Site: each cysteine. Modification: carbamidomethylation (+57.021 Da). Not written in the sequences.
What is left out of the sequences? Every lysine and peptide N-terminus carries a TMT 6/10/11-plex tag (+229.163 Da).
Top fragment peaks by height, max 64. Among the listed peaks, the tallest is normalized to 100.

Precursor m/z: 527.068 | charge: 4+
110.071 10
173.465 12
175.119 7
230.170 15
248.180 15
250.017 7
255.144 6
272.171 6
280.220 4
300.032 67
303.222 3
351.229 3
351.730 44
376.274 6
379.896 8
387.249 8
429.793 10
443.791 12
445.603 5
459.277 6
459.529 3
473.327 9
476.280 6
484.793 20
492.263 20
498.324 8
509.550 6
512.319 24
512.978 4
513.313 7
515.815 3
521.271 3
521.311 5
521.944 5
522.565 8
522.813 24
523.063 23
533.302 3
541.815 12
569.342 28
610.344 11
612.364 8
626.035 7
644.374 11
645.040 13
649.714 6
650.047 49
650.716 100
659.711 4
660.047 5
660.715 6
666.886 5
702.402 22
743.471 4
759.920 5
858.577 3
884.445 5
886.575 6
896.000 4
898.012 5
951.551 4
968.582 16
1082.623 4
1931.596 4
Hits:
1. KDALHNPQNKPR (0.99)
Modifications: only the fixed ones
Share of listed intensity explained: 44%
Cleavages seen: 9 of 11
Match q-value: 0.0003
From protein: Coatomer subunit beta (CTHT_0034860, G0S6G7)
Location: 232-243
Neutral mass: 2104.243 Da
Order not fixed by the main ion series: P7-Q8, N9-K10
Assignments: 110.071 (immonium H), 175.119 (y1), 230.170 (whole tag), 255.144 (y2-NH3), 272.171 (y2), 351.730 (b2++), 379.896 (b6+++), 387.249 (b3++), 443.791 (b4++), 476.280 (y6-NH3++), 484.793 (y6++), 512.319 (b5++), 522.565 (precursor-H2O++++), 522.813 (precursor-NH3++++), 523.063 (precursor-NH3++++ M+1), 533.302 (y7-NH3++), 541.815 (y7++), 569.342 (b6++), 610.344 (y8++), 666.886 (y9++), 702.402 (y10++), 743.471 (y4), 759.920 (y11++), 858.577 (a4), 886.575 (b4), 951.551 (y6-NH3), 968.582 (y6), 1082.623 (y7)

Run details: organism=Thermochaetoides thermophila. Recorded for this sample: strain: CGMCC 3.17990; material: mycelium; medium: CCM medium; time: 3 days growth; temperature: 30, 50 and 55 °C mixed in one TMT set; fraction: 7. The protease here was trypsin. The instrument in this experiment was Q Exactive Plus; ions were fragmented by HCD.